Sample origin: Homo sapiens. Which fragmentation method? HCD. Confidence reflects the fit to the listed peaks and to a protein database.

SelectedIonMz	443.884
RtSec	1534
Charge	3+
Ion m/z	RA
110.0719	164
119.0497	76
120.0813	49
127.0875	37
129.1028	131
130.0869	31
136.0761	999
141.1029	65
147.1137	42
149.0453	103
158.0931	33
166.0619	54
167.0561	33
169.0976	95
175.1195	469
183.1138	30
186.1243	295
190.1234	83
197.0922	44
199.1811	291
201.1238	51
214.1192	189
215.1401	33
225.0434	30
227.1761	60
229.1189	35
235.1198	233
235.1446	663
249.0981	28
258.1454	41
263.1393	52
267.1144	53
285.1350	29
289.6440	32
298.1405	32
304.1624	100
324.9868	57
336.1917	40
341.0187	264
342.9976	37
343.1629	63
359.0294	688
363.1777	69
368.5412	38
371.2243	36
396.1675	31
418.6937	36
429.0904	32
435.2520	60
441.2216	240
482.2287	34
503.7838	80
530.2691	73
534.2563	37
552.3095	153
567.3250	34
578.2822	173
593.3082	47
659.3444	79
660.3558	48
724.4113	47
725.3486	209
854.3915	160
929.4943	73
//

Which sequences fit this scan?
{"YVNVEFHHER": "99%"}

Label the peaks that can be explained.
110.0719 [imm(H)], 120.0813 [imm(F)], 136.0761 [imm(Y)], 158.0931 [y1-NH3], 175.1195 [y1], 186.1243 [internal-VN-CO], 201.1238 [internal-VE-CO], 214.1192 [internal-VN], 229.1189 [internal-VE], 235.1446 [a2], 263.1393 [b2], 285.1350 [internal-FH], 289.6440 [y4++], 304.1624 [y2], 343.1629 [internal-NVE], 363.1777 [y5++], 418.6937 [y6-H2O++], 441.2216 [y3], 534.2563 [y8++], 578.2822 [y4], 725.3486 [y5], 854.3915 [y6]

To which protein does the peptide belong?
Breakpoint cluster region protein (BCR, P11274), residues 177 to 186.

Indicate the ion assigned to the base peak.
It is imm(Y) at m/z 136.0761: the immonium ion of tyrosine.